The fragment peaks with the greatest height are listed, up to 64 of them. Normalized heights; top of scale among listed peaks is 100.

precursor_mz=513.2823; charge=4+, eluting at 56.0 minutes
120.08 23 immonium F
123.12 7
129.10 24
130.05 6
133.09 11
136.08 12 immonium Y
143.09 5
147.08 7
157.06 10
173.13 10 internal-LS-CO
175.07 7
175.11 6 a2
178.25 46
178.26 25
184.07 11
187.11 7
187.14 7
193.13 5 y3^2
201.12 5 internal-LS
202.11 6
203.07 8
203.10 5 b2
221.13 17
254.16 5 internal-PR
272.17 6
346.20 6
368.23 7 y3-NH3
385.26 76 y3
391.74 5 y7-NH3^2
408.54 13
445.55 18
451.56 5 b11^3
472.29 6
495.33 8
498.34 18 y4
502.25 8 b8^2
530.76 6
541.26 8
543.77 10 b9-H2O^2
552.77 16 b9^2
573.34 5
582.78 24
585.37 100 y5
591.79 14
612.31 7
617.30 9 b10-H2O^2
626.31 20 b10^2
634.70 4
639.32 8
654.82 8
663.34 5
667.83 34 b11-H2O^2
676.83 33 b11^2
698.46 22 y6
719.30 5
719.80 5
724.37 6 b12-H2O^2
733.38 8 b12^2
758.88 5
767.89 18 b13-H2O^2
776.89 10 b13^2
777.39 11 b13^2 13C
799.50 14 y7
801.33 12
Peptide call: TTKDTYRHTFTLSLPRL (high, 99%)
Modifications: none
Elemental formula: C92H148N26O27
Calculated mass: 2049.1007 Da
Error: -0.3 ppm
Explained intensity: 57%
Bonds covered: 8 of 16
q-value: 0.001
Measured neutral mass: 2049.100 Da

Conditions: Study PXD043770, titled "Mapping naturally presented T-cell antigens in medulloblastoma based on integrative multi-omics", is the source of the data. The biological source of the sample is Homo sapiens. The peptides were measured without protease digestion. Acquired on Orbitrap Fusion Lumos with HCD.